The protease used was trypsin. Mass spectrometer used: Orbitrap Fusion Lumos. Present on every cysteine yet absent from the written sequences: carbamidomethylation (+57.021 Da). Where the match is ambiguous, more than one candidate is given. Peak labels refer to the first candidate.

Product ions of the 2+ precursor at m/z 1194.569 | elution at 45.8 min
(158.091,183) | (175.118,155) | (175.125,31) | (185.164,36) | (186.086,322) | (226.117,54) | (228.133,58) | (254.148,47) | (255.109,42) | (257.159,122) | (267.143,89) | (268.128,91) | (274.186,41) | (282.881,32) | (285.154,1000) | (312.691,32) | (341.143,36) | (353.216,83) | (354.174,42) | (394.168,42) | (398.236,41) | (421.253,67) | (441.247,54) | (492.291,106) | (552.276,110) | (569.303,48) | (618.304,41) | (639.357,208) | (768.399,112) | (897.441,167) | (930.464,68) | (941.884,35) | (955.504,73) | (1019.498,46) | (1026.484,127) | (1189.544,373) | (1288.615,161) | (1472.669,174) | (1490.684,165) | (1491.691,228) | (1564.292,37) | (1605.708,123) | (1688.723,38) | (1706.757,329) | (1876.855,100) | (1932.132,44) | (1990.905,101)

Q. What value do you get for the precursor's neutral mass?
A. The calculation (m/z − 1.00728) × 2 returns 2387.123 Da.

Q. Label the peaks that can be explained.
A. {"b3": 285.154, "y9": 1189.544, "y13": 1706.757, "b2": 186.086, "b13": 1491.691, "y5": 639.357, "a2": 158.091, "y11-H2O": 1472.669, "y7": 897.441, "y11": 1490.684, "y10": 1288.615, "y1": 175.118, "y8": 1026.484, "y12": 1605.708, "a3": 257.159, "y6": 768.399, "b6-NH3": 552.276, "y4": 492.291, "y16": 1990.905, "y15": 1876.855, "b3-NH3": 268.128, "b3-H2O": 267.143, "y3": 421.253, "internal IN": 228.133, "b6": 569.303, "b4": 398.236, "y2": 274.186}

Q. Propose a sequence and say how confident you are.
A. NAVINGITDW[+15.9949]VYEEEFAFVR
Posterior probability: 0.90

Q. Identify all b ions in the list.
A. b2, b3, b4, b6 and b13.